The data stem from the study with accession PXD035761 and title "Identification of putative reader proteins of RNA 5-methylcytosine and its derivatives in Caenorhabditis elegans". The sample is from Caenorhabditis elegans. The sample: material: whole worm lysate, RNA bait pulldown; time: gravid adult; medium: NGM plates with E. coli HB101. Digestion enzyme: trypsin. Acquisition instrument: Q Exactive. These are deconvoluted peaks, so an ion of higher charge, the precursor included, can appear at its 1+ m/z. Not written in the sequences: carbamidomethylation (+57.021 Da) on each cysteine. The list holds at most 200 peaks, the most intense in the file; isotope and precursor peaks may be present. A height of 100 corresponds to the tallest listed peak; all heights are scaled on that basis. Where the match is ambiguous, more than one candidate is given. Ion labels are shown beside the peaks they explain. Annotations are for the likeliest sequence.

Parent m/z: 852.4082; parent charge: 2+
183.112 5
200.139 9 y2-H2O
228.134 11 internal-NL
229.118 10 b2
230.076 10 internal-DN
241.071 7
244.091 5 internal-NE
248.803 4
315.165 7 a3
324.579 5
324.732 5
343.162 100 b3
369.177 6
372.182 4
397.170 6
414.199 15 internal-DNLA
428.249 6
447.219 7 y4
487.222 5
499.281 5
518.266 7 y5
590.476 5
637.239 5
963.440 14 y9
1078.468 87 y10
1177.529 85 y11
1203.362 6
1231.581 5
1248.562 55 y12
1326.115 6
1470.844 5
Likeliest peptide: LDNLAVDTTNEANDAK (confidence 99%)
Mods: none
Calculated monoisotopic mass: 1702.8010 Da
Explained intensity: 82%
Cleavages seen: 8 of 15
Measured neutral mass: 1702.802 Da